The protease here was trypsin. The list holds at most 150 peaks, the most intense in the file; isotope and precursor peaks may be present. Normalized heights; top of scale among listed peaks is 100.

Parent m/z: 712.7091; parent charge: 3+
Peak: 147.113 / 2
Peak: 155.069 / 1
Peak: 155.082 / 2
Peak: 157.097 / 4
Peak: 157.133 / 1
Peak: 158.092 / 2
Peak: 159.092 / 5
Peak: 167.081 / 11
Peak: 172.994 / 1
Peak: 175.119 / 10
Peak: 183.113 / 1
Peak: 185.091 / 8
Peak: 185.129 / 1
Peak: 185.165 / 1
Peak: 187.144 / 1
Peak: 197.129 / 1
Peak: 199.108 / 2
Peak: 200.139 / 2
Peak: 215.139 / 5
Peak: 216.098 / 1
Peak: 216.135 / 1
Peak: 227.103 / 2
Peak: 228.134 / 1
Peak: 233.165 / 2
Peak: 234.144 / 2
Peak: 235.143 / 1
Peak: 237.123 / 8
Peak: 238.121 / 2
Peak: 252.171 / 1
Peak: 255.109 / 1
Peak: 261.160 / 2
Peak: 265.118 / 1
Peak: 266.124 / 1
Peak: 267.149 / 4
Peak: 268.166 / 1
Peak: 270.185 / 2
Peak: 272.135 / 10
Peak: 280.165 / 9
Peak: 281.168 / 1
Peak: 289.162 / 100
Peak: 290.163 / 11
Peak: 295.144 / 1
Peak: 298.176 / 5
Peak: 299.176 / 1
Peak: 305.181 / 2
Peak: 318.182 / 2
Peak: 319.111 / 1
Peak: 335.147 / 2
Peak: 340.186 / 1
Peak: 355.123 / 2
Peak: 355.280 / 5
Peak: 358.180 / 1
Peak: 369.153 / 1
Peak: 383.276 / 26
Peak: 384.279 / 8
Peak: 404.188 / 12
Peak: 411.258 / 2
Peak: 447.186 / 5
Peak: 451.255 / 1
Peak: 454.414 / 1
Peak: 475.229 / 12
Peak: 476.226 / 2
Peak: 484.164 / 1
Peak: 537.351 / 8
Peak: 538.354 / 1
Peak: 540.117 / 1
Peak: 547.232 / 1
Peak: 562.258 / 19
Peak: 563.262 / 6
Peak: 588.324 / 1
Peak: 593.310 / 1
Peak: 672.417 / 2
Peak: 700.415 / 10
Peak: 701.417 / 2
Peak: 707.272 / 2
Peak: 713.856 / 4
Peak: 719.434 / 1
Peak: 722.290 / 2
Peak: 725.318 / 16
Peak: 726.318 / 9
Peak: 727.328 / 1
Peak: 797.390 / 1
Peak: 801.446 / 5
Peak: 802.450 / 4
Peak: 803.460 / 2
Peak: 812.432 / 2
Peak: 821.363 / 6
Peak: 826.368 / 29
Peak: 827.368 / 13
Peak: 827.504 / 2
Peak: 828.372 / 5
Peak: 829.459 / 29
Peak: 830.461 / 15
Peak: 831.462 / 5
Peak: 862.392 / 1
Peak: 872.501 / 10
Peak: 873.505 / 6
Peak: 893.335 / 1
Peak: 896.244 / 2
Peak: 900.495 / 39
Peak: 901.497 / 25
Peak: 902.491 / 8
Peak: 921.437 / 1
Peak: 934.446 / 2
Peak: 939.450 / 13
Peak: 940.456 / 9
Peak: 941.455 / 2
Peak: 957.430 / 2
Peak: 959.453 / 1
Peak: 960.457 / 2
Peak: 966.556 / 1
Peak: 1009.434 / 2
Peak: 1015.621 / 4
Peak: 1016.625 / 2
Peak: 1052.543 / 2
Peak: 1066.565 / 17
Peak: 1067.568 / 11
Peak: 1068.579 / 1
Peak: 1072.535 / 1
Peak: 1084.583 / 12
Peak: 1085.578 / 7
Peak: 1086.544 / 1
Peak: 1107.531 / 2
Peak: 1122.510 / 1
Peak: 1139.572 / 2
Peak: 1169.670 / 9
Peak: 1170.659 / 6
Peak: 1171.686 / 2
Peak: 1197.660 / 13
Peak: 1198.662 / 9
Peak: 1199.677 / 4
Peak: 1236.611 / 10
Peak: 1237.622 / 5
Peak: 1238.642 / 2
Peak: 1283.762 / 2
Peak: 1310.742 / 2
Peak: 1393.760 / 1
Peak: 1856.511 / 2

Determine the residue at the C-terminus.
Arginine [R].

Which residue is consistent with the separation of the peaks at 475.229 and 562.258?
A gap of 87.029 fits serine (S), residue mass 87.032.

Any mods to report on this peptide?
Yes; deamidation on N17.

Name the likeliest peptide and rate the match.
* RLIPGYEAPSILTYSAN(deam)NR (0.99)

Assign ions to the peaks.
* 155.082 = int PG
* 157.097 = int PS-CO
* 158.092 = y1-NH3+
* 167.081 = int PS-H2O
* 175.119 = y1+
* 185.091 = int PS
* 187.144 = int LT-CO
* 197.129 = int LT-H2O
* 215.139 = int LT
* 237.123 = int TY-CO
* 238.121 = y4++
* 265.118 = int TY
* 268.166 = int IPG
* 272.135 = y2-NH3+
* 280.165 = int PSI-H2O
* 281.168 = int PSI-H2O 13C
* 289.162 = y2+
* 290.163 = y2+ 13C
* 298.176 = int PSI
* 299.176 = int PSI 13C
* 355.280 = a3+
* 383.276 = b3+
* 384.279 = b3+ 13C
* 404.188 = y3+
* 411.258 = int PSIL
* 447.186 = int PGYE
* 475.229 = y4+
* 537.351 = b5+
* 538.354 = b5+ 13C
* 562.258 = y5+
* 563.262 = y5+ 13C
* 672.417 = a6+
* 700.415 = b6+
* 701.417 = b6+ 13C
* 725.318 = y6+
* 726.318 = y6+ 13C
* 812.432 = b7-NH3+
* 826.368 = y7+
* 827.368 = y7+ 13C
* 828.372 = y7+ 13C2
* 829.459 = b7+
* 830.461 = b7+ 13C
* 831.462 = b7+ 13C2
* 872.501 = a8+
* 873.505 = a8+ 13C
* 900.495 = b8+
* 901.497 = b8+ 13C
* 921.437 = y8-H2O+
* 939.450 = y8+
* 940.456 = y8+ 13C
* 941.455 = y8+ 13C2
* 1052.543 = y9+
* 1066.565 = b10-H2O+
* 1067.568 = b10-H2O+ 13C
* 1068.579 = b10-H2O+ 13C2
* 1084.583 = b10+
* 1085.578 = b10+ 13C
* 1139.572 = y10+
* 1169.670 = a11+
* 1197.660 = b11+
* 1198.662 = b11+ 13C
* 1236.611 = y11+
* 1237.622 = y11+ 13C
* 1310.742 = b12+

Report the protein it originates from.
Glutamine synthetase (glnA, P94845, Helicobacter pylori), residues 331 to 349.

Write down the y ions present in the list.
y1, y2, y3, y4, y5, y6, y7, y8, y9, y10 and y11.